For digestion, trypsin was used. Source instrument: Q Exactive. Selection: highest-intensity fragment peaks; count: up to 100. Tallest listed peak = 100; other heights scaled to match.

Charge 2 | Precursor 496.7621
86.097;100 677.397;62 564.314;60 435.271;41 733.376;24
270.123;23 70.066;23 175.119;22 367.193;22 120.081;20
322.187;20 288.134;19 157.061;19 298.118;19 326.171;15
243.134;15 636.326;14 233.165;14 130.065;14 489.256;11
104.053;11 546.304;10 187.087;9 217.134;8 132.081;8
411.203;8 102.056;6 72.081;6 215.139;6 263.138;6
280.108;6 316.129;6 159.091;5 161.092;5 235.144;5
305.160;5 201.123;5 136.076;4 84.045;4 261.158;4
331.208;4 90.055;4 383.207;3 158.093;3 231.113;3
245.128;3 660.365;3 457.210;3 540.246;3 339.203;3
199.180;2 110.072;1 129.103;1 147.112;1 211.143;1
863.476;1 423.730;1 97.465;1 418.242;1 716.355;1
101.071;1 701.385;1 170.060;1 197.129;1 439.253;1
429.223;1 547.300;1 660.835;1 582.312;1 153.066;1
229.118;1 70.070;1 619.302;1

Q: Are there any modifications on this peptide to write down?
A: Modifications to report: none.

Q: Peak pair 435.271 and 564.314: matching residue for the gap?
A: Measured gap 129.043 versus residue mass 129.043: a match to glutamate (E).

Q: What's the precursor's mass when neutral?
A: Mass (neutral) 991.510 Da, computed as (m/z − 1.00728) × 2.

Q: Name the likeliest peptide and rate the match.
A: EWLELFR
Confidence: secure

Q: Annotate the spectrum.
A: y(1) 175.119, y(2) 322.187, y(3) 435.271, y(4) 564.314, y(5) 677.397, y(5)^2+ 339.203, y(6) 863.476, b(2) 316.129, y(1)-NH3 158.093, y(2)-NH3 305.160, y(3)-NH3 418.242, y(4)-H2O 546.304, y(5)-NH3 660.365, y(6)-NH3^2+ 423.730, b(2)-H2O 298.118, b(3)-H2O 411.203, b(4)-H2O 540.246, a(1) 102.056, a(2) 288.134, int(LE-CO) 215.139, int(LF-CO) 233.165, int(LE) 243.134, int(LF) 261.158, immonium E-H2O 84.045, immonium L/I 86.097, immonium F 120.081, immonium W 159.091

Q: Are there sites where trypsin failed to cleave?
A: The peptide contains none.

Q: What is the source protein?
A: DUF3526 domain-containing protein (EHO51_15515, A0A3G8M9Y6, Methylocystis rosea), residues 29 to 35; number of other genes with the same peptide: 1.